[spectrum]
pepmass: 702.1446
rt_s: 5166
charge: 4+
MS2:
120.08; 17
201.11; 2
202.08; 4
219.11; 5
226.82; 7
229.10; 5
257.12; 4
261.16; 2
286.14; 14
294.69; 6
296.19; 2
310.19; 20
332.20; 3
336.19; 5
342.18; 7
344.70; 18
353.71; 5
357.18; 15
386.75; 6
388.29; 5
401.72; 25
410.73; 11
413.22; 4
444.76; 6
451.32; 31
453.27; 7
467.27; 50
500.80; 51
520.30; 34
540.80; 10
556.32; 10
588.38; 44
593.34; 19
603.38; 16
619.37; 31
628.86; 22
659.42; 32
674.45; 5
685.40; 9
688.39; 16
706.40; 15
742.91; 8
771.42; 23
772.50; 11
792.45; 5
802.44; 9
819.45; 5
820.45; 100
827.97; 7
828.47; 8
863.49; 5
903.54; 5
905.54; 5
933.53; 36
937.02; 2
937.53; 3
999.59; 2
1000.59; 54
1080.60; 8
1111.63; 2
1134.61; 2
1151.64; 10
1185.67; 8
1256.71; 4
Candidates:
#1 [TMTpro]-TNVSNIFAIGDIAGQPMLAHK[TMTpro] (very high)
Modifications: a TMTpro tag on the N-terminus and a TMTpro tag on K21
Theoretical neutral mass: 2804.5504 Da
Precursor error: -0.4 ppm
Cleavages seen: 18 of 20
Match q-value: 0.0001
Species: Bdellovibrio bacteriovorus
Observed mass: 2804.549 Da
Annotated peaks: 820.45 = b(5), 1000.59 = y(6), 500.80 = y(6) 2+, 588.38 = y(2), 933.53 = b(6), 520.30 = b(2), 659.42 = y(3), 451.32 = y(1), 619.37 = b(3), 771.42 = y(12) 2+, 628.86 = y(9) 2+, 593.34 = y(8) 2+, 120.08 = immonium F, 688.39 = b(4)-H2O, 706.40 = b(4), 357.18 = int AIGD, 286.14 = int IGD, 772.50 = y(4), 1151.64 = b(8), 556.32 = y(7)-NH3 2+, 685.40 = y(10) 2+, 802.44 = b(5)-H2O, 828.47 = y(13) 2+ isotope, 742.91 = y(11) 2+, 1185.67 = y(8), 1080.60 = b(7), 342.18 = int PML, 827.97 = y(13) 2+, 386.75 = y(4) 2+, 294.69 = y(2) 2+, 903.54 = y(5), 229.10 = int PM, 219.11 = int FA, 792.45 = a(5), 819.45 = y(13)-NH3 2+, 863.49 = y(14) 2+, 905.54 = a(6), 1256.71 = y(9), 413.22 = int PMLA, 202.08 = int SN, 257.12 = int AGQ, 332.20 = int IFA, 937.53 = y(15) 2+ isotope, 201.11 = int PM-CO, 1111.63 = y(7)-NH3, 261.16 = int IF, 937.02 = y(15) 2+, 1134.61 = b(8)-NH3

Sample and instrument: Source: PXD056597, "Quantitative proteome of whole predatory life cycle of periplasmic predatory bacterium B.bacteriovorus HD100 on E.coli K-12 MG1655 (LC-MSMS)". organism=Bdellovibrio bacteriovorus HD100. Conditions of this sample: strain: HD100 and K-12 MG1655; material: cell pellet; genotype: wild type; medium: Ca/HEPES buffer. The protein sample was treated with trypsin for digestion. The spectra were recorded on Orbitrap Fusion Lumos.